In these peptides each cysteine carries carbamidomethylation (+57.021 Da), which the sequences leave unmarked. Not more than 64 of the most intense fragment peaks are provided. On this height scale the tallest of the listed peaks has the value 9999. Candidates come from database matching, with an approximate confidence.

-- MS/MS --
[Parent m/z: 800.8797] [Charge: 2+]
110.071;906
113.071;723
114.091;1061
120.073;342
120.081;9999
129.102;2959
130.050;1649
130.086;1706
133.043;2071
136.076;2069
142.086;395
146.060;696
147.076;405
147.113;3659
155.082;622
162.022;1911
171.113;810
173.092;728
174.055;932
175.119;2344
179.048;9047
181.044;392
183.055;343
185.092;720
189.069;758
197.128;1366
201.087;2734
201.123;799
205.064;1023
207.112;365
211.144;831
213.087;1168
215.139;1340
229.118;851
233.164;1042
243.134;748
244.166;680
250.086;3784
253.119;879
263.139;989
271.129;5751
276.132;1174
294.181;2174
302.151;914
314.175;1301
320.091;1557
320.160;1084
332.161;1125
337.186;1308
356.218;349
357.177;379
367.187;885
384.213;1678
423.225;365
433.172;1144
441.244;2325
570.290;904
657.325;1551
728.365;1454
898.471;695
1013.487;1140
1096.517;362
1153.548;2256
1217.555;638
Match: [+27.9949]-IEIGM[+15.9949]DVAASEFFK
ID confidence: moderate, 80%
Annotated peaks:
a1 114.091
F immonium 120.081
y1-H2O 129.102
y1-NH3 130.086
b1 142.086
y1 147.113
a2 243.134
b2-H2O 253.119
b2 271.129
y2 294.181
internal GM[+15.9949]D 320.091
a3 356.218
internal DVAA 357.177
b3 384.213
b4-H2O 423.225
y3 441.244
y4 570.290
y5 657.325
y6 728.365
y8 898.471
y9 1013.487
b11-CH4SO 1096.517
y11-CH4SO 1153.548
y11 1217.555

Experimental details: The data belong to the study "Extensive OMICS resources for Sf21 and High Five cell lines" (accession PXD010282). Organisms in this study: Spodoptera frugiperda and Trichoplusia ni. Sample details: strain: Sf21; material: cells; extract: tryptic peptides, high pH reversed-phase prefractionated; method: MaxQuant Andromeda peak list, HCD FTMS. The proteins underwent trypsin digestion. Note that fragments of known charge are reported as if singly charged.